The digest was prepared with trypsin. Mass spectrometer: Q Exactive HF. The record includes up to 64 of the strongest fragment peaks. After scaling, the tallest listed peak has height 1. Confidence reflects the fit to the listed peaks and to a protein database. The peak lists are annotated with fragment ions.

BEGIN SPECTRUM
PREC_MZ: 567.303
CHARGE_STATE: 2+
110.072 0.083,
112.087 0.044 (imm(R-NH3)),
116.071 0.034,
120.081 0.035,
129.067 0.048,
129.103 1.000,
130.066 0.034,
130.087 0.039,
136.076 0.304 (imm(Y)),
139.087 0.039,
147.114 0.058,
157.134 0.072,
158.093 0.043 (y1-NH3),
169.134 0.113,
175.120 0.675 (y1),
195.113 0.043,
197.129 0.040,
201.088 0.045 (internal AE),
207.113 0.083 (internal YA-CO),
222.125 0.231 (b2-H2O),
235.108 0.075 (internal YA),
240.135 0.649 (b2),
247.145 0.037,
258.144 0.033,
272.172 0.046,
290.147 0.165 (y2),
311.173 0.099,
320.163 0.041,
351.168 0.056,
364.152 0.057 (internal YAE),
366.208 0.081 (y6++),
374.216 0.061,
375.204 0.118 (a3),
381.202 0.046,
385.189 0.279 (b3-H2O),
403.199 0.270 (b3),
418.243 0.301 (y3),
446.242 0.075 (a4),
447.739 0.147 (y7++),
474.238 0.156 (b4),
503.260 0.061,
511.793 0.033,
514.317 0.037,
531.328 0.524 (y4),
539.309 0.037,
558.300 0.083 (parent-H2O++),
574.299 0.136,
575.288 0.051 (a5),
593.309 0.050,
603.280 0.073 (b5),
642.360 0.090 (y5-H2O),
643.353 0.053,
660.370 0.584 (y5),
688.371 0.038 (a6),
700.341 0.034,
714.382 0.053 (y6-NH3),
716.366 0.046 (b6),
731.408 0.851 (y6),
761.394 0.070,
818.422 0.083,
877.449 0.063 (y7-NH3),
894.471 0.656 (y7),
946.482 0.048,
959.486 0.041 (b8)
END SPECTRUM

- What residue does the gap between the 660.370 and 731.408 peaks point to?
  The separation is 71.038, consistent with alanine (A) at residue mass 71.037.

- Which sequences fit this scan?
  [Gln->pyro-Glu]-QKYAELKDR (confidence 0.99)

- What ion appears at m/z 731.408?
  m/z 731.408: y6, the last 6 residues (AELKDR), charge 1+.

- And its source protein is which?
  Laminin subunit beta-3 (LAMB3, Q13751), residues 1083 to 1091.